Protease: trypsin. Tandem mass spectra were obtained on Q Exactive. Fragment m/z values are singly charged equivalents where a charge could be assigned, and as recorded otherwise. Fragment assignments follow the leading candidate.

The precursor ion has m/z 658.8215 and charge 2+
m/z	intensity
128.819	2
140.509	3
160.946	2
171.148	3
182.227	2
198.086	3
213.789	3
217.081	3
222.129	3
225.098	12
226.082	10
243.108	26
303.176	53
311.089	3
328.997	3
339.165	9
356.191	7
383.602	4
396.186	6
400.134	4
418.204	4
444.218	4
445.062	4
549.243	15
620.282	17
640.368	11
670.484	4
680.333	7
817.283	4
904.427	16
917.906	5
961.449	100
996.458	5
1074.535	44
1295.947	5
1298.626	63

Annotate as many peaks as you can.
mz,ion
303.176,y2
418.204,y3
549.243,y4
620.282,y5
904.427,y8
961.449,y9
1074.535,y10
243.108,b2
356.191,b3
225.098,b2-H2O
226.082,b2-NH3
339.165,b3-NH3
396.186,b4-NH3
680.333,b7-NH3
996.458,b10-H2O

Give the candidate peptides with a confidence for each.
1. QNIGGNLAMDQR (very strong)

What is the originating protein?
DExH-box ATP-dependent RNA helicase DExH12 (BRR2A, Q9SYP1), residues 1929 to 1940 (other genes whose proteins hold it: 3).

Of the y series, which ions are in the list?
y2, y3, y4, y5, y8, y9 and y10.

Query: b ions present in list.
b2 and b3.